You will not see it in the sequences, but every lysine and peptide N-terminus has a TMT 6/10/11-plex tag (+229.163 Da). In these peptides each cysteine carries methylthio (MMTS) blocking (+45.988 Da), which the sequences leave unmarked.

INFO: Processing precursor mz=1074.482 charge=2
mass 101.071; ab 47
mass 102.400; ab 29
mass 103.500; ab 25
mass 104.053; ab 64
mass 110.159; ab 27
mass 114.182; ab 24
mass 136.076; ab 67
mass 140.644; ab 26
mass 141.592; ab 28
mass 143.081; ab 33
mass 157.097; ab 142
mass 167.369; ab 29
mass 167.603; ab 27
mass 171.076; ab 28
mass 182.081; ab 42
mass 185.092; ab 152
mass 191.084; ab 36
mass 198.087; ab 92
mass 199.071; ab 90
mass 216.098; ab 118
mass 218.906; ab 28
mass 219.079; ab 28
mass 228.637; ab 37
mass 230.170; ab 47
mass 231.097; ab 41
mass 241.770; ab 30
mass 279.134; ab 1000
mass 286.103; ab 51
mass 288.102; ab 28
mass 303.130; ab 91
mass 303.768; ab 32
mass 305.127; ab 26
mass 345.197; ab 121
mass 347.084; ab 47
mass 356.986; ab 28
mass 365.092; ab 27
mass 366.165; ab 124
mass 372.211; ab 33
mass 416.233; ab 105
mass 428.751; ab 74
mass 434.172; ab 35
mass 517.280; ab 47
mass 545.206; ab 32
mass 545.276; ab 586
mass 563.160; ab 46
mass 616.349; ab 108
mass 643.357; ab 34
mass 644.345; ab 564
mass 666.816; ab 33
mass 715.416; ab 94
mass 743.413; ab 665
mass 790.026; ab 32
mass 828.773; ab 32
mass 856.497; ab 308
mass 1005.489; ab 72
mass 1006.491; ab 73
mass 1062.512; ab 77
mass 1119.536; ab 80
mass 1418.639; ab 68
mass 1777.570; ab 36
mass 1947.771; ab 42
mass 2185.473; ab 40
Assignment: DAEVVLCGGTESMSQSPY (prob. 0.99)
Mods: only the fixed ones | Calculated mass: 2146.9424 Da | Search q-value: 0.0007 | Source protein: Acetyl-CoA acyltransferase 2 (ACAA2, A0A5F9C1N1) | Taxon: Oryctolagus cuniculus
Ion assignments: {"101.071": "immonium Q", "104.053": "immonium M", "136.076": "immonium Y", "157.097": "int(SP-CO)", "182.081": "y(1)+", "185.092": "int(SP)", "191.084": "int(SM-CO)", "198.087": "int(SQ-H2O)", "216.098": "int(SQ)", "219.079": "int(SM)", "230.170": "whole tag", "231.097": "int(TE)", "279.134": "y(2)+", "303.130": "int(SQS)", "345.197": "b(1)+", "365.092": "int(CGGT)", "366.165": "y(3)+", "416.233": "b(2)+", "434.172": "int(SMSQ)", "517.280": "a(3)+", "545.276": "b(3)+", "616.349": "a(4)+", "644.345": "b(4)+", "715.416": "a(5)+", "743.413": "b(5)+", "856.497": "b(6)+", "1005.489": "b(7)+", "1006.491": "b(7)+ 13C", "1062.512": "b(8)+", "1119.536": "b(9)+", "1418.639": "b(12)-H2O+"}

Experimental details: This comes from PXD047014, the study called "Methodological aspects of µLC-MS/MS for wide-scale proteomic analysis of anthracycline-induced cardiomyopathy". In terms of species, the sample is from Oryctolagus cuniculus. The study tests whether microflow LC-MS/MS can replace nanoflow LC-MS/MS for deep TMT-based proteomics, applied to rabbit left ventricular myocardium from severe daunorubicin-induced cardiomyopathy. Three daunorubicin-treated and three saline control rabbits were TMT-labelled, pooled, and analysed after 1D or 2D (high-pH fractionation) separation. Recorded for this sample: strain: New Zealand White; material: left ventricular myocardium; tmt channels: daunorubicin-treated and saline control, 3 animals each. The proteins underwent trypsin digestion. Note that the data were acquired on Q Exactive with HCD fragmentation.